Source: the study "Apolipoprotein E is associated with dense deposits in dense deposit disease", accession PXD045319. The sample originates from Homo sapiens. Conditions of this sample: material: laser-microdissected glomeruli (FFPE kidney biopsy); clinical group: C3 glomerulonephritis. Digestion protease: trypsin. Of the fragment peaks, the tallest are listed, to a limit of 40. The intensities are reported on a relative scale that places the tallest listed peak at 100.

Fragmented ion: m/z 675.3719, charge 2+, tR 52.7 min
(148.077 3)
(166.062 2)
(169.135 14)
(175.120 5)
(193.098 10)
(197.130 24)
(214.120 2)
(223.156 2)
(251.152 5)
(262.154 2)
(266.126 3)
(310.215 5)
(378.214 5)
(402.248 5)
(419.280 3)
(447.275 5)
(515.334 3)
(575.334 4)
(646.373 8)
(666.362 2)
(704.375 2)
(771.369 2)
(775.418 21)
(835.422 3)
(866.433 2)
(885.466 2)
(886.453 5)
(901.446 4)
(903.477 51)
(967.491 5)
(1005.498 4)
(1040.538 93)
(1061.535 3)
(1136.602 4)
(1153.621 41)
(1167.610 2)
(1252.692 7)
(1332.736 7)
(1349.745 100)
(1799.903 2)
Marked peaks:
y1: 175.120
y4: 402.248
y5: 515.334
y6: 646.373
y7: 775.418
y8: 903.477
y9: 1040.538
y10: 1153.621
y11: 1252.692
b2: 197.130
b3: 310.215
b4: 447.275
b5: 575.334
b6: 704.375
b7: 835.422
y8-18: 885.466
y8-17: 886.453
y10-17: 1136.602
a2: 169.135
a4: 419.280
precursor: 1349.745
int IH-28: 223.156
int IH: 251.152
int HQ: 266.126
Best candidate: PVIHQEMIGGLR
Confidence: 99%
Formula: C59H100N18O16S
Monoisotopic mass: 1348.7285 Da
Mass error: +0.5 ppm
Share of listed intensity explained: 88%
Peptide ends: one end was not made by the enzyme